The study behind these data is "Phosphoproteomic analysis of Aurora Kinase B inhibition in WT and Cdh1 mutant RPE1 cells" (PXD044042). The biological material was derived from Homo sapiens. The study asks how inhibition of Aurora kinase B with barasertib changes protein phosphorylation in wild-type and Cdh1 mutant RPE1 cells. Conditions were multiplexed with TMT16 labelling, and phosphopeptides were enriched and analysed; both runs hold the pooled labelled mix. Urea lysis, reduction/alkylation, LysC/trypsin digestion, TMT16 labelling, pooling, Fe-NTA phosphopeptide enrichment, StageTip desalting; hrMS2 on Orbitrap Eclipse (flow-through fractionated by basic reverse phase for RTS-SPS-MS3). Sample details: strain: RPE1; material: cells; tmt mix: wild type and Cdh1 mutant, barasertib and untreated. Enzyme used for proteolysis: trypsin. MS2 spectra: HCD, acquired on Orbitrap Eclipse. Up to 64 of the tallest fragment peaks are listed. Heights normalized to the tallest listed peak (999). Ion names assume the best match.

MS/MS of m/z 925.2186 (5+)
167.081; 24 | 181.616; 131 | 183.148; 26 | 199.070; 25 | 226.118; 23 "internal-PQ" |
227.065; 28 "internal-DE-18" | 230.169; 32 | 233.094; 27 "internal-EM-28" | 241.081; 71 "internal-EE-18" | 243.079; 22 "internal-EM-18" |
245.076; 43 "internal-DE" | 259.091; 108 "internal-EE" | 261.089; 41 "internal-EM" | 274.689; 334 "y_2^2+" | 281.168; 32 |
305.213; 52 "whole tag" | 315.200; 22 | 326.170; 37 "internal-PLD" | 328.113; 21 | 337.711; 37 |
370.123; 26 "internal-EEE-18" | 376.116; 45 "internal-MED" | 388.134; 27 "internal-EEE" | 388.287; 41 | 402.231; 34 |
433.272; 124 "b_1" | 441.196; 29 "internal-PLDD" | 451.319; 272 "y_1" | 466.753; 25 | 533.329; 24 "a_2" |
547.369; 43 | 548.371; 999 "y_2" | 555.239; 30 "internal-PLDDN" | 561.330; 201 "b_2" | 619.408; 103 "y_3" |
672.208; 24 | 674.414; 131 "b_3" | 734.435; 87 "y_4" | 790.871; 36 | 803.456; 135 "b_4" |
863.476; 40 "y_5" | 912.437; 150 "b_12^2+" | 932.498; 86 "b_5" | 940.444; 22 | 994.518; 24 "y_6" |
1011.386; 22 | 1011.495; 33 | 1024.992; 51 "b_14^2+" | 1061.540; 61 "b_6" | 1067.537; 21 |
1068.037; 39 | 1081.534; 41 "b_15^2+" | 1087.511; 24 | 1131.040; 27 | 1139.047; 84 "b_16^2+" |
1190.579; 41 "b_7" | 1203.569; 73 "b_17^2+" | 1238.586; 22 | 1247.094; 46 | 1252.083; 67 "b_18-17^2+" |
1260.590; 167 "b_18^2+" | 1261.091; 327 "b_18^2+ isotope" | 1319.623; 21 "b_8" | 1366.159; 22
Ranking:
1. [TMTpro]-QQLEEEEENFSRPQIDENPLDDNS[Phospho]EEEMEDAPK[TMTpro] | very strong, 99%
Modifications: a TMTpro tag on the N-terminus, phosphorylation on S24 and a TMTpro tag on K33 | Molecular formula: C177[13C]14H296N45[15N]4O79PS | Calculated monoisotopic mass: 4621.0460 Da | Error: +2.3 ppm | Backbone bonds with an ion: 20 of 32 | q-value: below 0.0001 | Source protein: DnaJ homolog subfamily C member 21 (DNAJC21, Q5F1R6) | Protein positions: 347-379 | Observed mass: 4621.057 Da | Order not shown by the fragments: N9-R12, P13-Q14, P19-E27